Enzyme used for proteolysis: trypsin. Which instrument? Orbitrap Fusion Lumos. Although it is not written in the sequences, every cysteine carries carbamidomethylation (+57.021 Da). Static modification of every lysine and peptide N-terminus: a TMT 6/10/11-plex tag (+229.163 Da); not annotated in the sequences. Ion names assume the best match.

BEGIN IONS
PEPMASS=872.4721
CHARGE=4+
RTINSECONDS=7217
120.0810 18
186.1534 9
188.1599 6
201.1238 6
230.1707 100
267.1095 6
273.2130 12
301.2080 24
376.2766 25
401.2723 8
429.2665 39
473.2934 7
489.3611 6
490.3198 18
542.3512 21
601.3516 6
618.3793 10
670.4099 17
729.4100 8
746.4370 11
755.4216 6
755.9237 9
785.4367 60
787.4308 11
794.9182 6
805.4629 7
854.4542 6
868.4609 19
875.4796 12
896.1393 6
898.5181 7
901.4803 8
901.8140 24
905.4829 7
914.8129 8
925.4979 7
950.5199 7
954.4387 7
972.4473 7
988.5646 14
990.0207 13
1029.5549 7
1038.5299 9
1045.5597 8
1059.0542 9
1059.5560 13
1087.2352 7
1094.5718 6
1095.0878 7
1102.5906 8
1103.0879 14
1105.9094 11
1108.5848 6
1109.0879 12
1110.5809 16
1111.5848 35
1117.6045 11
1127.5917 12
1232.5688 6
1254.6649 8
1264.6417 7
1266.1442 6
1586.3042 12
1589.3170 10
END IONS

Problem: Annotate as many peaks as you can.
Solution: 376.2766 is y1, 490.3198 is y2, 618.3793 is y3, 746.4370 is y4, 875.4796 is y5, 988.5646 is y6, 1117.6045 is y7, 1254.6649 is y8, 755.4216 is y10++, 1102.5906 is y16++, 787.4308 is y17+++, 901.4803 is y20+++, 301.2080 is b1, 429.2665 is b2, 542.3512 is b3, 670.4099 is b4, 785.4367 is b5, 898.5181 is b6, 1127.5917 is b8, 794.9182 is b12++, 868.4609 is b13++, 473.2934 is y2-NH3, 601.3516 is y3-NH3, 729.4100 is y4-NH3, 1059.0542 is b16-NH3++, 1108.5848 is b17-NH3++, 273.2130 is a1, 401.2723 is a2, 267.1095 is internal HE, 120.0810 is imm(F), 230.1707 is intact tag, 755.9237 is y10++ M+1, 901.8140 is y20+++ M+1, 1059.5560 is b16-NH3++ M+1, 1103.0879 is y16++ M+1, 1109.0879 is b17-NH3++ M+1

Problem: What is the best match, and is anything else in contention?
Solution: {"AQLQDLNDRFASFIERVHELEQQNK": "99%"}

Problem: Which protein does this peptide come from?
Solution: Neurofilament light polypeptide (Nefl, P08551), residues 92 to 116.

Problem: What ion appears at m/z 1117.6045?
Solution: The ion y7 gives the peak at m/z 1117.6045; it corresponds to the last 7 residues (ELEQQNK), charge 1+.

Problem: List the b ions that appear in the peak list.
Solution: b1, b2, b3, b4, b5, b6, b8, b12 and b13.